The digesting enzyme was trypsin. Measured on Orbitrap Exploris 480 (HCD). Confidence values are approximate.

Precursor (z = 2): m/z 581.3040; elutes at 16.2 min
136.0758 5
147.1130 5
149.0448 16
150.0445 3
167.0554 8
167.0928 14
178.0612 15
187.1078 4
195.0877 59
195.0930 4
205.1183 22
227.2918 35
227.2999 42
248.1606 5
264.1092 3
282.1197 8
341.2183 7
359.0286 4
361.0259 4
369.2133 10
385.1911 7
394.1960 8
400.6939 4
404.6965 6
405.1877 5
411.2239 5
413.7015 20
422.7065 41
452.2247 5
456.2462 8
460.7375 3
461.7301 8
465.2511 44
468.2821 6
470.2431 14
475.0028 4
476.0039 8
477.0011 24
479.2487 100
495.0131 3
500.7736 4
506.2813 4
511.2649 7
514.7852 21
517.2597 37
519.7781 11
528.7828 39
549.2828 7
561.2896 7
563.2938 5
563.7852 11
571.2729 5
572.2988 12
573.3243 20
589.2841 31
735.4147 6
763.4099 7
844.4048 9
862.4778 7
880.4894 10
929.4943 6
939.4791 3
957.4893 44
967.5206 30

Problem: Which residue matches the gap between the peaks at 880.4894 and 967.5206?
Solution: The residue matching the gap of 87.0312 is serine (S), residue mass 87.0320.

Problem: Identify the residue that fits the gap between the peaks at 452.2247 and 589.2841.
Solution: Difference 137.0594, in line with histidine (H) (residue mass 137.0589).

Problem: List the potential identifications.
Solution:
* GHSGLHPTGLVS - 0.99

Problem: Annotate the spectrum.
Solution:
  167.09 a2+
  187.11 y2-H2O+
  195.09 b2+
  205.12 y2+
  264.11 b3-H2O+
  282.12 b3+
  369.21 int(PTGL)
  385.19 b8-H2O++
  394.20 b8++
  413.70 b9-H2O++
  422.71 b9++
  452.22 b5+
  468.28 int(PTGLV)
  470.24 b10-H2O++
  479.25 b10++
  519.78 b11-H2O++
  528.78 b11++
  561.29 a6+
  571.27 b6-H2O+
  572.30 precursor-H2O++
  573.32 y6+
  589.28 b6+
  844.40 b9+
  862.48 y9-H2O+
  880.49 y9+
  929.49 a10+
  939.48 b10-H2O+
  957.49 b10+
  967.52 y10+

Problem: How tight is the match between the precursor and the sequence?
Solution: The calculated m/z is 581.3042, so the error is -0.3 ppm.